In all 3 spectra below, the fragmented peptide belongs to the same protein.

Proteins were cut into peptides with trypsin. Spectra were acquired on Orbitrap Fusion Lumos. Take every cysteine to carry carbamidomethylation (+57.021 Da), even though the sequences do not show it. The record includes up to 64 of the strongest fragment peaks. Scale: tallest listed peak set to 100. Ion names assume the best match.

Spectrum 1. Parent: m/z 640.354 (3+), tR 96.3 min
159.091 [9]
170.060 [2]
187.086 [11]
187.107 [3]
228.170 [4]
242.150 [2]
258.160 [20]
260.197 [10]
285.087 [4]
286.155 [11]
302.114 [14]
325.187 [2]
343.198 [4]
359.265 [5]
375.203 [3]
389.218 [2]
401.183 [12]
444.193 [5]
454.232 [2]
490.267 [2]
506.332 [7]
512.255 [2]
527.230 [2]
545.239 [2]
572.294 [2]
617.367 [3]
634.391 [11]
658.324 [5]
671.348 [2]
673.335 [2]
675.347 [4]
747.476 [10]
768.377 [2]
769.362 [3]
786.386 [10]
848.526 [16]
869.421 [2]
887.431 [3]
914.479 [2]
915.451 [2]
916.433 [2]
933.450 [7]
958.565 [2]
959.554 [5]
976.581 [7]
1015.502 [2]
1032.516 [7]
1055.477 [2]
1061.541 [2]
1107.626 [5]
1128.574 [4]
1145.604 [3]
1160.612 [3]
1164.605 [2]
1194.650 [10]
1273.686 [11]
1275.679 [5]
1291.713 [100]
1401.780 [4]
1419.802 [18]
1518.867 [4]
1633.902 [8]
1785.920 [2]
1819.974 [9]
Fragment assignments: 260.197 y2 +LK | 359.265 y3 +V | 506.332 y4 +F | 634.391 y5 +Q | 747.476 y6 +L | 848.526 y7 +T | 976.581 y8 +Q | 1107.626 y9 +M | 1194.650 y10 +S | 1291.713 y11 +P | 1419.802 y12 +K | 1518.867 y13 +V | 1633.902 y14 +D | 1819.974 y15 +W | 286.155 b2 +VW | 401.183 b3 +D | 617.367 y5-NH3 | 958.565 y8-H2O | 959.554 y8-NH3 | 1273.686 y11-H2O | 1401.780 y12-H2O | 258.160 a2 | 228.170 internal-VK | 242.150 internal-LQ | 302.114 internal-WD | 343.198 internal-DVK | 375.203 internal-QFV | 389.218 internal-LQF | 444.193 internal-PSMQ | 490.267 internal-TLQF | 545.239 internal-PSMQT | 658.324 internal-PSMQTL | 159.091 imm W
Peptide candidates:
* VWDVKPSMQTLQFVLK (confidence 99%)

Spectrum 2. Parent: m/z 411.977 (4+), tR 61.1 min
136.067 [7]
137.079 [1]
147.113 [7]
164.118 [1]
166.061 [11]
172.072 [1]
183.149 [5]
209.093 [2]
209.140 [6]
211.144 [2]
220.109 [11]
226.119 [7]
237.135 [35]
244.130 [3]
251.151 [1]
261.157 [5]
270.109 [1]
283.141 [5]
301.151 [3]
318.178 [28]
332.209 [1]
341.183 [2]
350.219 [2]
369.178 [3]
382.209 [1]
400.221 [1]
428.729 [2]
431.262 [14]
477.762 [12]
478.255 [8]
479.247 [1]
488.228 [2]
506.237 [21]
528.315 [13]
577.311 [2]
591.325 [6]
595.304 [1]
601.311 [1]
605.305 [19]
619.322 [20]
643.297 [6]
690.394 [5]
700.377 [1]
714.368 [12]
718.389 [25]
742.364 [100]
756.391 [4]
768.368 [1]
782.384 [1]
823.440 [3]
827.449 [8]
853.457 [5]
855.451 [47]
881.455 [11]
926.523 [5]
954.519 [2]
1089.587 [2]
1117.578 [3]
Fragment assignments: 147.113 y1 +K | 261.157 y2 +N | 318.178 y3 +G | 431.262 y4 +L | 528.315 y5 +P | 237.135 b2 +VH | 506.237 b5 +PDG | 605.305 b6 +V | 742.364 b7 +H | 855.451 b8 +I | 954.519 b9 +V | 477.762 b9 2+ | 1117.578 b10 +Y | 244.130 y2-NH3 | 301.151 y3-NH3 | 488.228 b5-H2O | 209.140 a2 | 577.311 a6 | 714.368 a7 | 827.449 a8 | 926.523 a9 | 1089.587 a10 | 172.072 internal-GN | 183.149 internal-PL-CO | 211.144 internal-PL | 251.151 internal-HI | 270.109 internal-PDG | 350.219 internal-VHI | 369.178 internal-PDGV | 382.209 internal-PLGN | 619.322 internal-PDGVHI
Peptide candidates:
* VHPDGVHIVYPLGNK (confidence 99%)

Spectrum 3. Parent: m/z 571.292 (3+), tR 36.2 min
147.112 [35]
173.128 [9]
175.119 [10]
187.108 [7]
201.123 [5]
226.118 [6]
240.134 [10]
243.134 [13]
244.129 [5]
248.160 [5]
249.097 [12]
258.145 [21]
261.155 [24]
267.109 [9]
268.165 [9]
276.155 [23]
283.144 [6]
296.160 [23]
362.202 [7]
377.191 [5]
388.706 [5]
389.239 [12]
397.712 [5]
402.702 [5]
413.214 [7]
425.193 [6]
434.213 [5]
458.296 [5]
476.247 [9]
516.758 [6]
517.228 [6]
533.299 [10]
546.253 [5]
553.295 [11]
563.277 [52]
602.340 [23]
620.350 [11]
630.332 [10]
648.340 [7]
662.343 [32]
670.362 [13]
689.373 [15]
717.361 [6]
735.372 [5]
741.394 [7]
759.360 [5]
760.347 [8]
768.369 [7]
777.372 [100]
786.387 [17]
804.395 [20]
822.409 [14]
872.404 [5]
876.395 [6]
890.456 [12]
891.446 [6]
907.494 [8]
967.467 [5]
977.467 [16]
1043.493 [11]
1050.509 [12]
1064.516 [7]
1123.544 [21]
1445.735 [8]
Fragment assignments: 147.112 y1 +K | 261.155 y2 +N | 362.202 y3 +T | 476.247 y4 +N | 563.277 y5 +S | 662.343 y6 +V | 777.372 y7 +D | 890.456 y8 +I | 1064.516 y10 +SS | 267.109 b2 +EH | 648.340 b6 | 735.372 b7 +S | 822.409 b8 +S | 1050.509 b10 +ID | 244.129 y2-NH3 | 546.253 y5-NH3 | 759.360 y7-H2O | 760.347 y7-NH3 | 249.097 b2-H2O | 377.191 b3-H2O | 434.213 b4-H2O | 630.332 b6-H2O | 717.361 b7-H2O | 804.395 b8-H2O | 402.702 b8-H2O 2+ | 516.758 b10-H2O 2+ | 620.350 a6 | 173.128 internal-SI-CO | 187.108 internal-VS | 201.123 internal-SI
Peptide candidates:
* EHKGPVSSIDVSNTNK (confidence 99%)

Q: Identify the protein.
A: Cilia- and flagella-associated protein 52 (g.14670, A0A1B6GZ07, Cuerna arida).

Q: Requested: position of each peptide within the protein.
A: VHPDGVHIVYPLGNK (29-43), VWDVKPSMQTLQFVLK (483-498), EHKGPVSSIDVSNTNK (499-514).

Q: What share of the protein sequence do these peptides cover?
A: A total of 47 of 734 residues (6%).